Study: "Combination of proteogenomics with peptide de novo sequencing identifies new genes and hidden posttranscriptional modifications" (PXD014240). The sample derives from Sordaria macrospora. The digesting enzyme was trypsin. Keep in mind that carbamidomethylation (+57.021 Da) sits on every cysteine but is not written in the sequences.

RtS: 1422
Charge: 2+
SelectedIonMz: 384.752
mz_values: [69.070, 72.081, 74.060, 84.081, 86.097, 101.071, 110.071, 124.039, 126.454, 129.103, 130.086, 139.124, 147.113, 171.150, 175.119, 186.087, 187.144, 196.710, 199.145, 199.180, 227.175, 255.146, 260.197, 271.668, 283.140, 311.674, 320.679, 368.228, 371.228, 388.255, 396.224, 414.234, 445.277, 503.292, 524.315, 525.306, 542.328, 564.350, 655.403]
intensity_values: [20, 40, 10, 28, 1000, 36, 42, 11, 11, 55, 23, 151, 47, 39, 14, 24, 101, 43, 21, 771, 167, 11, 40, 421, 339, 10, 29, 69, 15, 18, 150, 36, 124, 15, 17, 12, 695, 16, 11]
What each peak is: 86.097 (Imm-L/I); 199.180 (a2); 542.328 (y5); 271.668 (y5++); 283.140 (PGQ internal); 227.175 (b2); 396.224 (LPGQ internal); 445.277 (y4); 129.103 (y1-H2O); 147.113 (y1); 260.197 (y2); 101.071 (Imm-Q); 84.081 (Imm-K-NH3); 186.087 (GQ internal); 130.086 (y1-NH3); 388.255 (y3); 371.228 (y3-NH3); 525.306 (y5-NH3)
Peptide call: ILPGQLK [95%]
Mods: none
Monoisotopic mass: 767.4905 Da
Cleavages seen: 5 of 6
Protein match: 26S proteasome regulatory subunit RPN2 (SMACR_08623, A0A8S8ZDR2)
Location: 1004-1010
Precursor neutral mass: 767.489 Da
Residues the ladder does not order: none